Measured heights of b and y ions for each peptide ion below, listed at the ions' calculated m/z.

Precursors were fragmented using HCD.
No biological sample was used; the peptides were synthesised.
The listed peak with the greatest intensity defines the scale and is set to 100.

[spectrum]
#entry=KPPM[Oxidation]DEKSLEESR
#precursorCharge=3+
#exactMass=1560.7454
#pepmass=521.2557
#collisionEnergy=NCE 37
# m/z|Relative|Annotation
175.119|13|y1
226.155|17|b2
262.151|57|y2
317.164|2|y5++
360.680|1|y6++
391.194|31|y3
424.727|8|y7++
465.223|3|b8++
470.243|2|b4
489.249|8|y8++
520.236|66|y4
521.766|1|b9++
546.762|7|y9++
585.270|14|b5
620.280|14|y10++
633.320|47|y5
650.808|2|b11++
668.806|67|y11++
714.313|12|b6
717.332|45|y12++
720.352|100|y6
842.408|3|b7
848.447|17|y7
929.440|1|b8
977.490|10|y8
1092.517|15|y9
1239.552|2|y10
1336.605|1|y11

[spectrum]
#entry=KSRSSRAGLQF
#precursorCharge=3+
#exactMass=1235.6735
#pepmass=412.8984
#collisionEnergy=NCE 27
# m/z|Relative|Annotation
166.086|40|y1
294.145|1|y2
351.704|1|b6++
407.229|25|y3
415.733|5|b8++
472.275|66|b9++
536.305|100|b10++
554.797|3|y10++

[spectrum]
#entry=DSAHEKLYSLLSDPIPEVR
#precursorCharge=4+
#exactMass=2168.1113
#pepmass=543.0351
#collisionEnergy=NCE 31
# m/z|Relative|Annotation
175.119|4|y1
203.066|1|b2
250.645|24|y4++
274.187|19|y2
403.230|5|y3
411.162|1|b4
472.727|1|b8++
500.283|100|y4
519.591|1|b14+++
540.205|2|b5
572.785|8|b10++
629.327|7|b11++
668.300|1|b6
672.843|4|b12++
710.420|2|y6
730.357|36|b13++
778.883|3|b14++
781.384|2|b7
944.447|3|b8
1031.479|2|b9
1144.563|2|b10